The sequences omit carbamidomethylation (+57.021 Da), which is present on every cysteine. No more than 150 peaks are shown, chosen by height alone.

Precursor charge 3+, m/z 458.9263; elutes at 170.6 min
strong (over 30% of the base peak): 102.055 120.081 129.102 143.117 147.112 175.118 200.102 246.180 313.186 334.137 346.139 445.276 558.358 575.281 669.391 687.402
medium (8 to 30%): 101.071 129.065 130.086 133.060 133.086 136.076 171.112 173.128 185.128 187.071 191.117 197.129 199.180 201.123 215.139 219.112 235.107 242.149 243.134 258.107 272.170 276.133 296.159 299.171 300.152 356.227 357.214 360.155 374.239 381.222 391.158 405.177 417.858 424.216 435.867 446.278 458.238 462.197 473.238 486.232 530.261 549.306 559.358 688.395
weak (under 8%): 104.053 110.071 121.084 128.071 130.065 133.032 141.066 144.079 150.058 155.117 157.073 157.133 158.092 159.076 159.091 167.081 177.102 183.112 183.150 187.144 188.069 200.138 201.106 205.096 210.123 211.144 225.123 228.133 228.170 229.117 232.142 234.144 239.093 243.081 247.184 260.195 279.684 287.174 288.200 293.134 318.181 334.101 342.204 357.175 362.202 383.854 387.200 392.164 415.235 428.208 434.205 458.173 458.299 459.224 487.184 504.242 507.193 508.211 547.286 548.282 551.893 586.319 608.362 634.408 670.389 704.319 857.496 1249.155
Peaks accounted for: y1 +K 147.112, y2 +V 246.180, y3 +Q 374.239, y4 +A 445.276, y5 +L 558.358, y5^2 279.684, y6 +E 687.402, b2 +FA 219.112, b3 +D 334.137, b4 +A 405.177, b6 +LG 575.281, y1-H2O 129.102, y1-NH3 130.086, y2-H2O 228.170, y3-H2O 356.227, y3-NH3 357.214, y6-H2O 669.391, a2 191.117, a6 547.286, int. ALG 242.149, int. ADA 258.107, int. AQV 299.171, int. LAQ 313.186, int. DALG 357.175, immonium Q 101.071, immonium E 102.055, immonium F 120.081, immonium F M+1 121.084, y2 M+1 247.184, y4 M+1 446.278, y5 M+1 559.358, y6-H2O M+1 670.389
First choice: FADALGLELAQVK [99%]
PTMs: none
Precursor mass error: +1.2 ppm
Bond coverage: 10 of 12
Protein match: Protein phosphatase 1 regulatory subunit 3D (PPP1R3D, O95685)

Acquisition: The biological source of the sample is Homo sapiens. Recorded for this sample: material: colorectal tissue, microdissected cells (FFPE); clinical group: cancer. Enzymatic digestion was performed using trypsin. Frag. method: HCD.